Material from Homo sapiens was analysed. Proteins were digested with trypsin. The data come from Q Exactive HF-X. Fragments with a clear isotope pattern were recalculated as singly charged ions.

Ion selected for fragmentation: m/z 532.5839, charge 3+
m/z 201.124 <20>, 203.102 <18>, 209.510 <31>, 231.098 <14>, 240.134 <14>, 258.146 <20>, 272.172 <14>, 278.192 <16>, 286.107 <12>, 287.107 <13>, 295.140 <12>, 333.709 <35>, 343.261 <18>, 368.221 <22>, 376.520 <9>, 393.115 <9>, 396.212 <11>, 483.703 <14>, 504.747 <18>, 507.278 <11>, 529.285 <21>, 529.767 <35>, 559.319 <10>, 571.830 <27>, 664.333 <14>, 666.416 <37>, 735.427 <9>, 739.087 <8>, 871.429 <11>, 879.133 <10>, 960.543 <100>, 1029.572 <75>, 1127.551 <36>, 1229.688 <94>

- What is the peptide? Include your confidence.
  GLSLS[Phospho]PQS[Phospho]PPER[Label:13C(6)]R[Label:13C(6)] [fairly high, 85%]; or GLS[Phospho]LSPQS[Phospho]PPER[Label:13C(6)]R[Label:13C(6)] [very low, 15%]

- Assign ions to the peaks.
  {"343.261": "y2 +R[Label:13C(6)]R[Label:13C(6)]", "666.416": "y5 +PPE", "333.709": "y5++", "529.767": "y8++ +PQS[Phospho]", "258.146": "b3 +GLS", "735.427": "y6-H3PO4", "368.221": "y6-H3PO4++", "960.543": "y8-H3PO4", "1127.551": "y9-H3PO4", "664.333": "y11-H3PO4++", "240.134": "b3-H2O", "201.124": "int. LS"}

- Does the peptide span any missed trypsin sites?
  Zero.

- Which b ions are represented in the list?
  b3.

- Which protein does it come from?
  Treslin (TICRR, Q7Z2Z1), residues 1426 to 1438.